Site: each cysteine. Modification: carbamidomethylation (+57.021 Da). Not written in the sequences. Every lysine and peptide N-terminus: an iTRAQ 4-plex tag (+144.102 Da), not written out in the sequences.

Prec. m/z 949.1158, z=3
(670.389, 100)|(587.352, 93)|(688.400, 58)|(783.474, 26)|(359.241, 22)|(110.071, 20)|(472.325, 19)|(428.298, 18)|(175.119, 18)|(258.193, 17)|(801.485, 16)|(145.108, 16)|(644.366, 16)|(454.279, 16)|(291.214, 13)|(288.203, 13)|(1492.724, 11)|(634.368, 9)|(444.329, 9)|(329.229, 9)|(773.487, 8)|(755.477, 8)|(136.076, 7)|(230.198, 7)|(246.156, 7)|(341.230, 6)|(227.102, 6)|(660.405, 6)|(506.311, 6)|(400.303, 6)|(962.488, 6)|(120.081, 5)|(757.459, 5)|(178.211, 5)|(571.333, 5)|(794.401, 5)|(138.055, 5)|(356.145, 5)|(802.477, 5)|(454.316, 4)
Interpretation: TLFQCVCYHPEEFQIITSGTDR (good)
Share of listed intensity explained: 21%
Bonds covered: 7 of 21
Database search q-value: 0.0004
Protein's organism: Mus musculus
Observed mass: 2844.326 Da
Cleavage: one end was not made by the enzyme
Residues the ladder does not order: V6-H9, P10-D21
Ions assigned: imm H = 110.071, imm F = 120.081, imm Y = 136.076, intact tag = 145.108, y1 = 175.119, b1 = 246.156, b2-H2O = 341.230, b2 = 359.241, b3 = 506.311, b4 = 634.368, b5 = 794.401, y13 = 1492.724

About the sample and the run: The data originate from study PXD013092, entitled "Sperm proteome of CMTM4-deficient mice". organism=Mus musculus. Experimental condition: material: sperm; itraq mix: Cmtm4 knockout and wild type. Proteins were proteolysed with trypsin. Measured on Q Exactive.